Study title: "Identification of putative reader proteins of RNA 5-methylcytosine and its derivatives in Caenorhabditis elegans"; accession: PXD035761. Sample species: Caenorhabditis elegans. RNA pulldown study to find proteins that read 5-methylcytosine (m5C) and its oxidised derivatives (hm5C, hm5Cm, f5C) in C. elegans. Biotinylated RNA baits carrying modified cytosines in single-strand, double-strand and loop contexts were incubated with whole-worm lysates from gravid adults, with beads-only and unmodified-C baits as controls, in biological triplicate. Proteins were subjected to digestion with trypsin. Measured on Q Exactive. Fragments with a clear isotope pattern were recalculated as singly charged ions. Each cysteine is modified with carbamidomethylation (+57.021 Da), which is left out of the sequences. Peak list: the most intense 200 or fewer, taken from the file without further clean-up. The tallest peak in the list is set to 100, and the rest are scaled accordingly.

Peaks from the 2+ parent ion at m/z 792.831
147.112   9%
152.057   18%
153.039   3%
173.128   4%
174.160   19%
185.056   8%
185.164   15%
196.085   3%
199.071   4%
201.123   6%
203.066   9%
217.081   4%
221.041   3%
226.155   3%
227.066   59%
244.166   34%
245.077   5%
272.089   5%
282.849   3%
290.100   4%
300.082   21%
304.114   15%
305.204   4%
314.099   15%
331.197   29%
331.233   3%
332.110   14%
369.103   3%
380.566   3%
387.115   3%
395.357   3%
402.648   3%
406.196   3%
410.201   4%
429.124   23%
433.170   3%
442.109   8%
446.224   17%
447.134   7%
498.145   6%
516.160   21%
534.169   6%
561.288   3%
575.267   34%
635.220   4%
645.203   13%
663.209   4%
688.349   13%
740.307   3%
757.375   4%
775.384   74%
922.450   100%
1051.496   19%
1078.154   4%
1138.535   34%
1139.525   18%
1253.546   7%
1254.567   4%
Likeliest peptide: (+42.01)-SDSDSEFSIEDSPK - 99%
Calculated mass: 1583.6475 Da | Cleavages seen: 12 of 13 | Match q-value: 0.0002 | Source protein: DNA topoisomerase 2 top-2 (top-2, Q23670) | Position in protein: 2-15 | Observed mass: 1583.647 Da
Interpreted peaks: y1 (147.112) | internal SI-CO (173.128) | internal DS-H2O (185.056) | internal SI (201.123) | internal DS (203.066) | a2 (217.081) | y2-H2O (226.155) | b2-H2O (227.066) | y2 (244.166) | b2 (245.077) | internal SDS-H2O (272.089) | internal SDS (290.100) | a3 (304.114) | b3-H2O (314.099) | y3 (331.197) | b3 (332.110) | b4-H2O (429.124) | y4 (446.224) | b4 (447.134) | b5-H2O (516.160) | b5 (534.169) | y5 (575.267) | b6-H2O (645.203) | b6 (663.209) | y6 (688.349) | y7-H2O (757.375) | y7 (775.384) | y8 (922.450) | y9 (1051.496) | y10 (1138.535) | y11 (1253.546)